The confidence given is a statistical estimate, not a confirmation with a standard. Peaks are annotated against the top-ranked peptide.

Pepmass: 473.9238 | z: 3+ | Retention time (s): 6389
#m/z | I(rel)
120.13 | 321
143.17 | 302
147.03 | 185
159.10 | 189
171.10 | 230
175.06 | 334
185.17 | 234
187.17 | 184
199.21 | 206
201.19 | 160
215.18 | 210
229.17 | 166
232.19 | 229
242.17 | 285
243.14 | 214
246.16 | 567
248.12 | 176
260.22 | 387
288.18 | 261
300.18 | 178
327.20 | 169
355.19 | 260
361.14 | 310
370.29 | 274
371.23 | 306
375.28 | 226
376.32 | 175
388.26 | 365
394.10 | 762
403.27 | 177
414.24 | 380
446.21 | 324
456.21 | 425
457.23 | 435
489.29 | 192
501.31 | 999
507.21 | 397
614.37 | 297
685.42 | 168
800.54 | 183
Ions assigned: {"147.03": "y1+", "260.22": "y2+", "388.26": "y3+", "501.31": "y4+", "614.37": "y5+", "685.42": "y6+", "800.54": "y7+", "457.23": "y8++", "394.10": "b3+", "507.21": "b4+", "242.17": "y2-H2O+", "370.29": "y3-H2O+", "371.23": "y3-NH3+"}
Interpretation: DM[Oxidation]MLLDALIQLK
Est. probability: 0.55
Could also be: DMM[Oxidation]LLDALIQLK - 0.40
The doubt is over which residue is modified.

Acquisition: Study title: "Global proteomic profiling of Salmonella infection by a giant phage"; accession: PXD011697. Protein digestion was performed with trypsin. These spectra were measured on Orbitrap Fusion Lumos. Low-resolution MS/MS; allow 0.5 m/z on fragment masses.